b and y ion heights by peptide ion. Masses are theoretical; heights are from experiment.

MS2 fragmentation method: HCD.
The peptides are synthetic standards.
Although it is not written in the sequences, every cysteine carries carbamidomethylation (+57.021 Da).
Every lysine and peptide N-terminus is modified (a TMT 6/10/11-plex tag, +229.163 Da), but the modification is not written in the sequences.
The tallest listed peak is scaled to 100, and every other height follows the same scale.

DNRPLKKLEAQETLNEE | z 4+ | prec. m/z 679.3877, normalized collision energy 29
148.06	28	y1
277.10	7	y2
308.17	6	b3^2
345.20	39	b1
391.15	7	y3
551.70	1	b8^3
594.71	14	b9^3
615.34	1	b3
618.39	4	b10^3
630.69	3	y12^3
661.08	20	b11^3
668.39	3	y13^3
704.09	67	b12^3
737.77	100	b13^3
775.47	49	b14^3
790.78	4	y16^3
813.48	85	b15^3
856.50	17	b16^3
1055.63	1	b12^2
1106.16	3	b13^2

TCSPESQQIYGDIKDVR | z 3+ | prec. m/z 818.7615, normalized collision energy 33
175.12	18	y1
274.19	100	y2
331.22	7	b1
389.21	4	y3
430.28	18	y5^2
491.25	5	b2
578.28	19	b3
597.84	5	y8^2
654.38	4	y9^2
718.41	2	y10^2
804.38	19	b5
825.95	5	y12^2
859.56	5	y5
891.41	7	b6
939.00	5	y14^2
982.52	4	y15^2
1019.47	9	b7
1031.60	7	y7
1033.54	2	b14^2
1062.53	4	y16^2
1091.05	53	b15^2
1140.58	7	b16^2
1147.53	9	b8
1194.67	12	y8
1260.61	4	b9
1307.75	5	y9
1595.72	5	b12

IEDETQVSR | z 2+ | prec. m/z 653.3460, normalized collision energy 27
175.12	31	y1
262.15	6	y2
343.25	26	b1
361.22	4	y3
472.30	24	b2
587.32	100	b3
590.33	40	y5
716.37	40	b4
719.37	98	y6
834.40	24	y7
945.47	30	b6
963.44	38	y8
1044.54	24	b7
1131.57	29	b8

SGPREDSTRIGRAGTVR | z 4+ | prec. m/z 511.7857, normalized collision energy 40
175.12	100	y1
274.19	9	y2
314.19	35	b4^2
317.20	17	b1
330.20	4	y6^2
358.71	7	y7^2
374.22	67	b2
375.24	11	y3
378.71	13	b5^2
391.90	48	y11^3
405.88	11	b9^3
415.25	22	y8^2
430.24	15	y12^3
432.26	20	y4
436.23	96	b6^2
462.58	4	b11^3
473.26	13	y13^3
479.74	9	b7^2
530.27	7	b8^2
557.30	15	b14^3
557.64	11	y15^3
576.65	20	y16^3
608.32	7	b9^2
624.01	59	b16^3
693.37	7	b11^2
871.45	9	b6